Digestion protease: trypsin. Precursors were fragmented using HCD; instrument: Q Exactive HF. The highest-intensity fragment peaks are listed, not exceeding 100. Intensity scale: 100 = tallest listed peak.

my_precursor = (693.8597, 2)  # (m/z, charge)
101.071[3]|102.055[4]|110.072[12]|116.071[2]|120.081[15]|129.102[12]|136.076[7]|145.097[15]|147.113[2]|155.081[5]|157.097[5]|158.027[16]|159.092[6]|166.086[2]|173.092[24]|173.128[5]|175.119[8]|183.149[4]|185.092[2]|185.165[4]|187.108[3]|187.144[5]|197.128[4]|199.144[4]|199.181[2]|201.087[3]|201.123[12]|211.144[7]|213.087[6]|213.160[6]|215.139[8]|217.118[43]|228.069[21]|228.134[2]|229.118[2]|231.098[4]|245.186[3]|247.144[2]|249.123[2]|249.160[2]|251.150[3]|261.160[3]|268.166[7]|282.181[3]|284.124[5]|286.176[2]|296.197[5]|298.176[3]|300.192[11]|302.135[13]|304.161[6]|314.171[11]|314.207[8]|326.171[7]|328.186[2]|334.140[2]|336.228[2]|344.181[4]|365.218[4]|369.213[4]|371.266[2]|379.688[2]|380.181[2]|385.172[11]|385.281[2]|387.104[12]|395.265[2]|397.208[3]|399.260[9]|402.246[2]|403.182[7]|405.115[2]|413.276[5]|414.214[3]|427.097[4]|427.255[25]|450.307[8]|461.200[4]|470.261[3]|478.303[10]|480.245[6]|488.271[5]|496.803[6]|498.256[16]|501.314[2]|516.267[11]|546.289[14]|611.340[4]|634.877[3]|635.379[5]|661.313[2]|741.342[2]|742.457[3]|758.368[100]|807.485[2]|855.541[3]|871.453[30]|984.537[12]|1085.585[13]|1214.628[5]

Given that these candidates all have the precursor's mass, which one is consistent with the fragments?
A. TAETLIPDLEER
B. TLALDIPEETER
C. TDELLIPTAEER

TAETLIPDLEER, choice A. b and y ions with a match: 14 for A, 5 for B and 2 for C.

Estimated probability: 0.99
Peak annotations: 175.119: y1, 304.161: y2, 546.289: y4, 661.313: y5, 758.368: y6, 379.688: y6++, 871.453: y7, 984.537: y8, 1085.585: y9, 1214.628: y10, 173.092: b2, 302.135: b3, 403.182: b4, 516.267: b5, 741.342: y6-NH3, 155.081: b2-H2O, 284.124: b3-H2O, 385.172: b4-H2O, 498.256: b5-H2O, 611.340: b6-H2O, 145.097: a2, 488.271: a5, 326.171: internal-IPD, 344.181: internal-ETL, 102.055: imm(E)